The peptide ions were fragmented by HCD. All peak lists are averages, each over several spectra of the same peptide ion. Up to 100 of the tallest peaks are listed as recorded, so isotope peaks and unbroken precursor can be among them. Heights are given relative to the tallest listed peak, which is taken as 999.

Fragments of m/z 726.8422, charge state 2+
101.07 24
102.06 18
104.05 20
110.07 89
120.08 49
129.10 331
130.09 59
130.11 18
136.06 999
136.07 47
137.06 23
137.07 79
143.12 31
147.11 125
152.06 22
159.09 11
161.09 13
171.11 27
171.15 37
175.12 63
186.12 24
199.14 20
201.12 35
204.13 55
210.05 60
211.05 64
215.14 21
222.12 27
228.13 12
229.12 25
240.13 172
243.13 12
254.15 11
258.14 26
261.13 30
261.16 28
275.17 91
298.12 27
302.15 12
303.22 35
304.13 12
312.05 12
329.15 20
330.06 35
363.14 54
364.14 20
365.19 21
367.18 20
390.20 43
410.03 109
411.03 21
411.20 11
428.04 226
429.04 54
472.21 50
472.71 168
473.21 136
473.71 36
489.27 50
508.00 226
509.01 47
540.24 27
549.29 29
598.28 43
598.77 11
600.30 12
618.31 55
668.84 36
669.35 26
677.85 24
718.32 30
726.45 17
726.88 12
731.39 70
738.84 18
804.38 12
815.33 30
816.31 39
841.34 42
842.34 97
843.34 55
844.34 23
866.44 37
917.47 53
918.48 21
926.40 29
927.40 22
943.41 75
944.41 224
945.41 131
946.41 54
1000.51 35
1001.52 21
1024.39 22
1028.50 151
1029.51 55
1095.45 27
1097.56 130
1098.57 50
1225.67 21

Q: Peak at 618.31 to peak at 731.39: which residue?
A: Subtraction gives 113.08, which matches the residue mass of leucine or isoleucine (L/I) (113.08).

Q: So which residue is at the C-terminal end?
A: Lysine [K].

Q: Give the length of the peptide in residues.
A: The peptide is 12 residues long.

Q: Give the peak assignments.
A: 147.11 (y1); 204.13 (y2); 275.17 (y3); 390.20 (y4); 489.27 (y5); 618.31 (y6); 731.39 (y7); 917.47 (y8); 598.28 (y10^2); 258.14 (b2); 129.10 (y1-H2O); 130.09 (y1-NH3); 186.12 (y2-H2O); 600.30 (y6-H2O); 1000.51 (y9-H3PO4); 1097.56 (y10-H3PO4); 549.29 (y10-H3PO4^2); 240.13 (b2-H2O); 866.44 (b7-H3PO4); 102.06 (a1); 677.85 (precursor-H3PO4^2); 159.09 (W immonium); 130.11 (y1-H2O isotope); 598.77 (y10^2 isotope); 918.48 (y8 isotope); 1001.52 (y9-H3PO4 isotope); 1098.57 (y10-H3PO4 isotope)

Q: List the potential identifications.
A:
* EKPT[+79.9663]WLEVDAGK (confidence 99%)

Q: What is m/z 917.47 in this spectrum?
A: The ion y8 gives the peak at m/z 917.47; it corresponds to the last 8 residues (WLEVDAGK), charge 1+.

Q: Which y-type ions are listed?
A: y1, y2, y3, y4, y5, y6, y7, y8 and y10.

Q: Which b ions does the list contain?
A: b2.

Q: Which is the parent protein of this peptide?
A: Small ribosomal subunit protein uS4 (rpsD, P0A7V8), residues 166 to 177.